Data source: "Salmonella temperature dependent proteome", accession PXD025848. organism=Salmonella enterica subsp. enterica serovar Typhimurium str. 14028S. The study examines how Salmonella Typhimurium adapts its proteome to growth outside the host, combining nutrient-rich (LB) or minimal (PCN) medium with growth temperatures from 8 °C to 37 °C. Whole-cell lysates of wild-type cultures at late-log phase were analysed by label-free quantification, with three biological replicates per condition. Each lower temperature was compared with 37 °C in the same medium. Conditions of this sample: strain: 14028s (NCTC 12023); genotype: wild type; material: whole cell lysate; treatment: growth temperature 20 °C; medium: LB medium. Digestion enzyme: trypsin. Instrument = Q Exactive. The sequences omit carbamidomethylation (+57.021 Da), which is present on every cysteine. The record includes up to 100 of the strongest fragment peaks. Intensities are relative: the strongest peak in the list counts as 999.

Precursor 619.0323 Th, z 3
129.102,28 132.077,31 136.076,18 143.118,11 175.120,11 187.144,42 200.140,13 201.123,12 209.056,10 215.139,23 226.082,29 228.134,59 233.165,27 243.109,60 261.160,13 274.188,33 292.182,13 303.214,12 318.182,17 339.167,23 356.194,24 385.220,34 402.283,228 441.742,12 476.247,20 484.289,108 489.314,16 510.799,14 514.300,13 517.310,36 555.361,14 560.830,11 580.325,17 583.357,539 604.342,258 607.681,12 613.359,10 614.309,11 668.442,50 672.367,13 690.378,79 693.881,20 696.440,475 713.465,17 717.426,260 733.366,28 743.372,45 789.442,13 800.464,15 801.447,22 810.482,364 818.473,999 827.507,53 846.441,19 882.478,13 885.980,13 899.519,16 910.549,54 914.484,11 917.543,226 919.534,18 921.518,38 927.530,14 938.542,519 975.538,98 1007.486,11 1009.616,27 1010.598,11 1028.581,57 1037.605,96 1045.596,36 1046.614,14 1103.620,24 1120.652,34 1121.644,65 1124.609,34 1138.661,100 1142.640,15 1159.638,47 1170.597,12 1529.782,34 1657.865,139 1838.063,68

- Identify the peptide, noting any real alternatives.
  RIDVVINQVTISDVRK, 99%

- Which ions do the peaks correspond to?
  y_7+ 818.473, b_5+ 583.357, b_8+ 938.542, b_6+ 696.440, b_7+ 810.482, y_6+ 717.426, y_5+ 604.342, y_3+ 402.283, y_8+ 917.543, b_4+ 484.289, b_10+ 1138.661, b_9+ 1037.605, int NQ 243.109, int IN 228.134, y_9-NH3+ 1028.581, a_8+ 910.549, a_6+ 668.442, y_10+ 1159.638, int TI-CO 187.144, b_8-NH3+ 921.518, y_9+ 1045.596, y_4+ 517.310, b_3+ 385.220, b_10-H2O+ 1120.652, y_1-H2O+ 129.102, a_9+ 1009.616, int INQ 356.194, int TI 215.139, y_7-NH3+ 801.447, y_10++ 580.325, y_7-H2O+ 800.464, a_5+ 555.361, b_9-NH3++ 510.799, int IN-CO 200.140, b_5++ 292.182, y_9-H2O++ 514.300, y_2+ 303.214, int VT 201.123, b_10-H2O++ 560.830, precursor-NH3+++ 613.359

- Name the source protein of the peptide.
  L-cystine-binding protein TcyJ (fliY, A0A0F6B2T6, Salmonella typhimurium), residues 100 to 115; number of other genes with the same peptide: 6.